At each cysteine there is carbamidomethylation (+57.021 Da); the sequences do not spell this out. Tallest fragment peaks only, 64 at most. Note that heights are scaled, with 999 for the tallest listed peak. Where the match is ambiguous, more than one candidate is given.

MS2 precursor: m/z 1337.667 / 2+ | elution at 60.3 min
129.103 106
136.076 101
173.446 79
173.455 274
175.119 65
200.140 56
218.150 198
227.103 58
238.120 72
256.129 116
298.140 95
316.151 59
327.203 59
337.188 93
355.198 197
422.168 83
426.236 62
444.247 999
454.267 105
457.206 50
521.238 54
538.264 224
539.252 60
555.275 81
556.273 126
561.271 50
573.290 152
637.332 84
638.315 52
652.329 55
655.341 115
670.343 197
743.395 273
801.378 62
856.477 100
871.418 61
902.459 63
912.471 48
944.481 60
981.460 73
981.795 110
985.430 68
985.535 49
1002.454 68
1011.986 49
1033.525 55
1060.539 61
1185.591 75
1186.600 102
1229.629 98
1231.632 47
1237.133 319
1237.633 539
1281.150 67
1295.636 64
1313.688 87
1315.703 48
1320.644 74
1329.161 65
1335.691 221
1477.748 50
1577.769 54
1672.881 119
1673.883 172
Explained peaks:
- 444.247: y4+
- 1237.633: y23++ isotope
- 1237.133: y23++
- 743.395: y7+
- 538.264: b6-H2O+
- 218.150: y2+
- 355.198: internal-PGTV
- 1673.883: y15+ isotope
- 573.290: y5+
- 556.273: b6+
- 1672.881: y15+
- 256.129: internal-PGT
- 655.341: b7+
- 129.103: y1-H2O+
- 454.267: internal-PGTVV
- 1186.600: y11+ isotope
- 136.076: Y immonium
- 856.477: y8+
- 298.140: internal-PEA
- 1313.688: y12+
- 637.332: b7-H2O+
- 555.275: y5-H2O+
- 1185.591: y11+
- 238.120: internal-PGT-H2O
- 985.430: b10-NH3+
- 1002.454: b10+
- 1329.161: precursor-NH3++
- 902.459: y16++
- 426.236: y4-H2O+
- 871.418: b9+
- 539.252: b6-NH3+
- 316.151: internal-VTD
- 227.103: internal-EP
- 200.140: y2-H2O+
- 638.315: b7-NH3+
- 457.206: b5+
Proposed sequence: NSPGTVVTDMPVYKAEEIGLEPEAK
Est. probability: 99%
Chemical formula: C117H188N28O41S
Monoisotopic mass: 2673.3207 Da
Matched intensity: 70%
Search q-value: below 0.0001
Neutral mass: 2673.319 Da

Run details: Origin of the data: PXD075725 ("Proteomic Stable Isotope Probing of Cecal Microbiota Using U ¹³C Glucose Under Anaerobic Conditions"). Proteomic stable isotope probing was used to identify active members of mouse cecal microbiota that assimilate carbon from glucose. Cecal microbiota were incubated anaerobically in deoxygenated M9 medium with 100% U-13C glucose, and proteins were analysed by metaproteomics to measure 13C incorporation. Recorded for this sample: organism: mouse cecal microbiota; treatment: 100% U-13C glucose labelling; medium: deoxygenated M9 medium with 0.3 g/L sodium thioglycolate; setting: anaerobic incubation. Proteolysis: trypsin. Fragmentation was carried out by HCD, with Orbitrap Fusion Lumos as the instrument.